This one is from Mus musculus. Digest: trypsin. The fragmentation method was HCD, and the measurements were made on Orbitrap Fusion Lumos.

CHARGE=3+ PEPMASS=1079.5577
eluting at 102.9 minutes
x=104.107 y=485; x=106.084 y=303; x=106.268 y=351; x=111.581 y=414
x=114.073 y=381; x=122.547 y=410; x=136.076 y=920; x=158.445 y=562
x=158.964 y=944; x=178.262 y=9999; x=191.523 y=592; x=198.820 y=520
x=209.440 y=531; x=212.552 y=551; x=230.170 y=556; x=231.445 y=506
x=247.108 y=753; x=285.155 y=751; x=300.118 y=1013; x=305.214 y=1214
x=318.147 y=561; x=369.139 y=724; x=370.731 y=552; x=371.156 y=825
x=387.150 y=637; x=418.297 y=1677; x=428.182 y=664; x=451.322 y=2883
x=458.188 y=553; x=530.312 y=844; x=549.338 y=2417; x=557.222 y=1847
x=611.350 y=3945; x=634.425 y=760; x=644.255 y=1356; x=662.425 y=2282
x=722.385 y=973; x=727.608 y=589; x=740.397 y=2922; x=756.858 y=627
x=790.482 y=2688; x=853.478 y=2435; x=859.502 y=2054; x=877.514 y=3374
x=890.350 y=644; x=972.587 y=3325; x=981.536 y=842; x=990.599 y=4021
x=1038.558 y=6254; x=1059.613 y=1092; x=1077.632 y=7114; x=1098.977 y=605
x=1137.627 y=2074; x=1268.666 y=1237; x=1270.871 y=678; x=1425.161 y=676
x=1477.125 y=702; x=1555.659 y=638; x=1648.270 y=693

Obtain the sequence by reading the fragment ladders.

Precursor m/z 1079.5577, charge 3+, neutral mass 3235.651 Da.

y series, C-terminal end first, starting from the mass of water plus a proton (19.018):
y1 451.322: +432.304 = K(+304.21)
y2 611.350: +160.028 = C(+57.02)
y3 740.397: +129.047 = E
y4 853.478: +113.081 = L/I
y5 981.536: +128.058 = Q
y6 1038.558: +57.022 = G
y7 1137.627: +99.069 = V
y8 1268.666: +131.039 = M
Last y -> MH+ (whole peptide): 1967.99 = residues left unassigned

Stepping through the b ions from the N-terminus, beginning from a proton (1.007):
b1 418.297: +417.290 = L/I with the terminal +304.21
b2 549.338: +131.041 = M
b3 662.425: +113.087 = L/I
b4 790.482: +128.057 = Q
b5 877.514: +87.032 = S
b6 990.599: +113.085 = L/I
b7 1077.632: +87.033 = S

b 1077.632 plus y 1268.666 differs from the neutral mass plus two protons by 891.37 = residues left unassigned

That gives (+304.21)-LMLQSLS[891.37 Da]MVGQLEC(+57.02)K(+304.21); these steps do not settle the rest. I and L are not distinguished.

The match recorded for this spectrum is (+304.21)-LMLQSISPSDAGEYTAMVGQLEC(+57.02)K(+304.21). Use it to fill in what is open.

The gap of 891.37 is PSDAGEYTA, calculated 891.361.
Peptide mass: 3235.642 Da (calculated).

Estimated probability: 0.99
Fragment assignments: 136.076 is immonium Y; 285.155 is internal VGQ; 300.118 is internal PSD; 305.214 is cleaved tag; 371.156 is internal PSDA; 387.150 is internal SPSD; 418.297 is b1; 451.322 is y1; 549.338 is b2; 557.222 is internal PSDAGE; 611.350 is y2; 634.425 is a3; 662.425 is b3; 722.385 is y3-18; 740.397 is y3; 790.482 is b4; 853.478 is y4; 859.502 is b5-18; 877.514 is b5; 972.587 is b6-18; 981.536 is y5; 990.599 is b6; 1038.558 is y6; 1059.613 is b7-18; 1077.632 is b7; 1137.627 is y7; 1268.666 is y8